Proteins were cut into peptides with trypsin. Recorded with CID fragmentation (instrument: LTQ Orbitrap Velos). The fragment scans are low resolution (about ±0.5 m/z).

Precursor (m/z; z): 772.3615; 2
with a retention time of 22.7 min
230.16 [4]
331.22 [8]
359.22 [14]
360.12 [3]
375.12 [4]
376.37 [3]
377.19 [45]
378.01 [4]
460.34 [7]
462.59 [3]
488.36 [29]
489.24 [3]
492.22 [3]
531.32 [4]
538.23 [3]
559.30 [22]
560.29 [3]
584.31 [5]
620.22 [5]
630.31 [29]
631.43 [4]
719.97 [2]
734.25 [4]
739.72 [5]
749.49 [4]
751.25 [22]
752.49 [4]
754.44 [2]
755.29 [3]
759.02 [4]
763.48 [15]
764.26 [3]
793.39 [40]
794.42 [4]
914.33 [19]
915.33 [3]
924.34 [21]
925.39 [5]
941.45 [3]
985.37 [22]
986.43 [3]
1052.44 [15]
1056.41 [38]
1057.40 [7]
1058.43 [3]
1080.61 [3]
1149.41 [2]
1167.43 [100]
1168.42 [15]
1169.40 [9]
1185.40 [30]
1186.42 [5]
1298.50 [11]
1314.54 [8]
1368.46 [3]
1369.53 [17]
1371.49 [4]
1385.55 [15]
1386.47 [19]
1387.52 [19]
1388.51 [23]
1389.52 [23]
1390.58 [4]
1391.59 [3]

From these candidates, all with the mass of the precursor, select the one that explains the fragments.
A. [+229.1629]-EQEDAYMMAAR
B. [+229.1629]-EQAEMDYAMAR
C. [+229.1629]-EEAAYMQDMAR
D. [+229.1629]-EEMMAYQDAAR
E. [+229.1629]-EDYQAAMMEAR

Answer: C

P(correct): 99%
Interpreted peaks:
* 331.22 = a1
* 359.22 = b1
* 377.19 = y3
* 378.01 = y3 iso1
* 460.34 = a2
* 488.36 = b2
* 489.24 = b2 iso1
* 492.22 = y4
* 531.32 = a3
* 559.30 = b3
* 560.29 = b3 iso1
* 620.22 = y5
* 630.31 = b4
* 631.43 = b4 iso1
* 734.25 = y6-NH3
* 751.25 = y6
* 763.48 = precursor-H2O^2
* 793.39 = b5
* 794.42 = b5 iso1
* 914.33 = y7
* 915.33 = y7 iso1
* 924.34 = b6
* 925.39 = b6 iso1
* 985.37 = y8
* 986.43 = y8 iso1
* 1052.44 = b7
* 1056.41 = y9
* 1057.40 = y9 iso1
* 1149.41 = b8-H2O
* 1167.43 = b8
* 1185.40 = y10
* 1186.42 = y10 iso1
* 1298.50 = b9
* 1369.53 = b10